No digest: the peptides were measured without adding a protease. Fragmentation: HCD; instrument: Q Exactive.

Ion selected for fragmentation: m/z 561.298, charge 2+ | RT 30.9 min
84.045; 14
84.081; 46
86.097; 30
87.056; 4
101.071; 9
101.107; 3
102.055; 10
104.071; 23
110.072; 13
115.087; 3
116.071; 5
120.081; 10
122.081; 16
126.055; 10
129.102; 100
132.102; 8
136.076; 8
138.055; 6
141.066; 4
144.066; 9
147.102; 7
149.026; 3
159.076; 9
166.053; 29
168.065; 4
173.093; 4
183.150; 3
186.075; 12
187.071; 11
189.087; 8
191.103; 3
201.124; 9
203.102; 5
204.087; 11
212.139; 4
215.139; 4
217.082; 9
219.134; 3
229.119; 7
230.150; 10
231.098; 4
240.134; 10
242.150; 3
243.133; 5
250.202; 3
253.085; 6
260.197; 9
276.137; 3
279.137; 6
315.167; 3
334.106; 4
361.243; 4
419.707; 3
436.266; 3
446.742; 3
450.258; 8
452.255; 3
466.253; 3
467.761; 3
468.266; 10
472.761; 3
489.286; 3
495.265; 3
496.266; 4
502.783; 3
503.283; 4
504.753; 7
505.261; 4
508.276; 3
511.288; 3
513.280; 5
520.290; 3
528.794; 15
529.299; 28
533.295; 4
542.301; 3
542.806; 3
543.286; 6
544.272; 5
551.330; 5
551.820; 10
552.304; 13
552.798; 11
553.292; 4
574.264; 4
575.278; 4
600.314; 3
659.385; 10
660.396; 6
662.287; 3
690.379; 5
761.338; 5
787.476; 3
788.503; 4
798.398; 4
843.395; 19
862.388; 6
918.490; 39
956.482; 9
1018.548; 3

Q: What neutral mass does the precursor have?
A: Subtract 1.00728 from the m/z and multiply the result by 2: 1120.581 Da.

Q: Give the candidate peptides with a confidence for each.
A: {"GEM[+15.9949]KAEVTKL": "firm, 99%"}

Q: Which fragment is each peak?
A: 84.081 (immonium K-NH3) | 918.490 (y_8-NH3) | 86.097 (immonium L/I) | 529.299 (precursor-CH4SO^2+) | 84.045 (immonium E-H2O) | 187.071 (b_2) | 102.055 (immonium E) | 468.266 (y_8^2+) | 260.197 (y_2) | 159.076 (a_2) | 132.102 (y_1) | 862.388 (b_8) | 660.396 (y_6) | 761.338 (b_7) | 334.106 (b_3) | 788.503 (y_7) | 798.398 (b_8-CH4SO) | 361.243 (y_3) | 436.266 (y_8-CH4SO^2+) | 101.107 (immonium K) | 662.287 (b_6)

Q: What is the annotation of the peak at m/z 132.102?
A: The ion y_1 accounts for m/z 132.102: the last residue (L), charge 1+.

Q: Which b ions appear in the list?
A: b2, b3, b6, b7 and b8.

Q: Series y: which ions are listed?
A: y1, y2, y3, y6, y7 and y8.